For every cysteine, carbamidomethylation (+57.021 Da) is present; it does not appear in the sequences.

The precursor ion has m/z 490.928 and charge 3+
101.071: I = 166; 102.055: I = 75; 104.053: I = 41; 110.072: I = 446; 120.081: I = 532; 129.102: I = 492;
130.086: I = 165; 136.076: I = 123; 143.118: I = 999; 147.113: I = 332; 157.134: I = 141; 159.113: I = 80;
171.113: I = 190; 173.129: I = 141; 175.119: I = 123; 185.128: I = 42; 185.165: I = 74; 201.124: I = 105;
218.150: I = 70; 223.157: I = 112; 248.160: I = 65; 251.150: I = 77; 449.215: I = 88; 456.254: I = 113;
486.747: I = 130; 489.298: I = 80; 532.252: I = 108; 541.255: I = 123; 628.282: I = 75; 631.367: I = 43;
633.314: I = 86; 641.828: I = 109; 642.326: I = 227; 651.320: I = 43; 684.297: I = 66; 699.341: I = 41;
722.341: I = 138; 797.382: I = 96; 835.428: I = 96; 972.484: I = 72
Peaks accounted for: 147.113 is y1 +K | 218.150 is y2 +A | 722.341 is y6 | 835.428 is y7 +I | 972.484 is y8 +H | 486.747 is y8++ | 171.113 is b2 +GL | 129.102 is y1-H2O | 130.086 is y1-NH3 | 201.124 is y2-NH3 | 641.828 is y11-H2O++ | 642.326 is y11-NH3++ | 143.118 is a2 | 223.157 is internal HI-CO | 251.150 is internal HI | 101.071 is Imm-Q | 102.055 is Imm-E | 110.072 is Imm-H | 120.081 is Imm-F
Likeliest peptide: GLQTVHINENFAK (99%)
Mods: none; Elemental formula: C65H103N19O20; Calculated monoisotopic mass: 1469.7627 Da; Bond coverage: 6 of 12; Organism: Mus musculus; Residues the ladder does not order: G1-L2, Q3-V5, N8-F11

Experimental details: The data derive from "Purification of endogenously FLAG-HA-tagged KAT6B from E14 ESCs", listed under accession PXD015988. Source species: Mus musculus. Experimental condition: strain: E14 embryonic stem cells; material: nuclear extract; genotype: endogenous N-terminal FLAG-HA-tagged Kat6b; treatment: FLAG affinity purification, bait KAT6B; extract: anti-FLAG pull-down eluate, in-gel trypsin digest. The protein sample was treated with trypsin for digestion. MS instrument: Orbitrap Fusion Lumos | fragmentation: HCD.